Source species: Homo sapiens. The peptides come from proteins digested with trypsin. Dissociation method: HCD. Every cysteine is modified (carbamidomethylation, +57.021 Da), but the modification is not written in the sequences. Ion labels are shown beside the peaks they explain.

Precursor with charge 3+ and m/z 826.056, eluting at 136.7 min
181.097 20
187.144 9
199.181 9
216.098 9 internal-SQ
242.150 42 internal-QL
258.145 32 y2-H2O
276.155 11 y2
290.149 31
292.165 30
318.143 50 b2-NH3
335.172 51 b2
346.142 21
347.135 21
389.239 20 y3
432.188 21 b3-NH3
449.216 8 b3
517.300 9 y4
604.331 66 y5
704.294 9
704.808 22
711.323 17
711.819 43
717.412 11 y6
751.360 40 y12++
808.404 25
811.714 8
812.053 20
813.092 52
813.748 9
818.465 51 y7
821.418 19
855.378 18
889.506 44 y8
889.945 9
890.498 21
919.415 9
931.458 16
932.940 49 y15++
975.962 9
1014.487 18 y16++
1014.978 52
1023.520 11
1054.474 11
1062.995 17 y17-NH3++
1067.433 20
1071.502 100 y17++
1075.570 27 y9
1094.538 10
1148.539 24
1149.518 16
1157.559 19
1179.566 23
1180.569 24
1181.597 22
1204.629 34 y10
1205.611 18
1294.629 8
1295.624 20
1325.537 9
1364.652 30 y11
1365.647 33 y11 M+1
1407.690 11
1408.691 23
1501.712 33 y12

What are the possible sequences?
- [Carbamyl]-YKNYSYLHCEWATISQLEK - 0.95

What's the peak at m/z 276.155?
The signal at m/z 276.155 is annotated y2: the last 2 residues (EK), charge 1+.

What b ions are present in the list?
b2 and b3.

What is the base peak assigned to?
mz=1071.502; ion=y17++; description=the last 17 residues (NYSYLHCEWATISQLEK), charge 2+

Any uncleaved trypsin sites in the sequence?
The enzyme failed to cut after K2, giving a count of 1.